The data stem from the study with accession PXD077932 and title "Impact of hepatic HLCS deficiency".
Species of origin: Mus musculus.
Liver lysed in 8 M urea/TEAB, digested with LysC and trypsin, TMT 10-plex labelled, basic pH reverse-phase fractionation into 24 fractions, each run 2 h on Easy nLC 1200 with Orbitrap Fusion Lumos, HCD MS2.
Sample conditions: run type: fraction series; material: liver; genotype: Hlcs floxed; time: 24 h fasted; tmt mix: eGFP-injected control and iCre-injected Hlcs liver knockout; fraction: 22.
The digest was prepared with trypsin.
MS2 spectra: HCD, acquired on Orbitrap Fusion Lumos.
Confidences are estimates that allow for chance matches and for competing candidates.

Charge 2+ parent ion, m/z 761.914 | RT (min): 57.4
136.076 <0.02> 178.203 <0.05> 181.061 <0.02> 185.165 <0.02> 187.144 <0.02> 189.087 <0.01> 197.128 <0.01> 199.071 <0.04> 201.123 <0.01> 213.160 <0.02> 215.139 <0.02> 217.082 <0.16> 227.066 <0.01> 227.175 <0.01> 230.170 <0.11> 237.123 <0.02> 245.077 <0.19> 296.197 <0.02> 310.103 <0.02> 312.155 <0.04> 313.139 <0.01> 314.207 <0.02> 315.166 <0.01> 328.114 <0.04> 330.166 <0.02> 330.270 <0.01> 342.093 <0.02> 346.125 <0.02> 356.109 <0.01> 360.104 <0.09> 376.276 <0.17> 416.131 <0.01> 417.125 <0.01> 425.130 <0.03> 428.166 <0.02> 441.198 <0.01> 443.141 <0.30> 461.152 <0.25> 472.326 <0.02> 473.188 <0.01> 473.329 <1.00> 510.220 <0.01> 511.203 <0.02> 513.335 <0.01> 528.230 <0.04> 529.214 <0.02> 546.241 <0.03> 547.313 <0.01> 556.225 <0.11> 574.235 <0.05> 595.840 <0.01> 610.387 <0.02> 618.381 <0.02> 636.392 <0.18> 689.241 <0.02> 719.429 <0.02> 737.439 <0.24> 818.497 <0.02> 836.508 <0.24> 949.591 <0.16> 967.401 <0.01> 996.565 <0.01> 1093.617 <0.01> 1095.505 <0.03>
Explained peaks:
- 376.276: y1 +K(tmt)
- 473.329: y2 +P
- 636.392: y3 +Y
- 737.439: y4 +T
- 836.508: y5 +V
- 949.591: y6 +I
- 245.077: b2 +DE
- 360.104: b3 +D
- 461.152: b4 +T
- 574.235: b5 +I
- 618.381: y3-H2O
- 719.429: y4-H2O
- 818.497: y5-H2O
- 227.066: b2-H2O
- 342.093: b3-H2O
- 443.141: b4-H2O
- 556.225: b5-H2O
- 217.082: a2
- 546.241: a5
- 185.165: internal-IV-CO
- 187.144: internal-TI-CO
- 197.128: internal-TI-H2O
- 201.123: internal-VT
- 213.160: internal-IV
- 215.139: internal-TI
- 227.175: internal-II
- 296.197: internal-IVT-H2O
- 312.155: internal-DTI-H2O
- 314.207: internal-IVT
- 328.114: internal-EDT-H2O
- 330.166: internal-DTI
- 346.125: internal-EDT
- 136.076: imm(Y)
- 230.170: intact tag
Sequences that fit:
- DEDTIIVTYPK(tmt) [firm]
Modifications: a TMT 6/10/11-plex tag on K11
Molecular formula: C66[13C]4H112N13[15N]O23
Share of listed intensity explained: 87%
Protein match: Sulfotransferase 2A8 (Sult2a8, Q8BGL3)
Residues: 34-44
Measured neutral mass: 1521.813 Da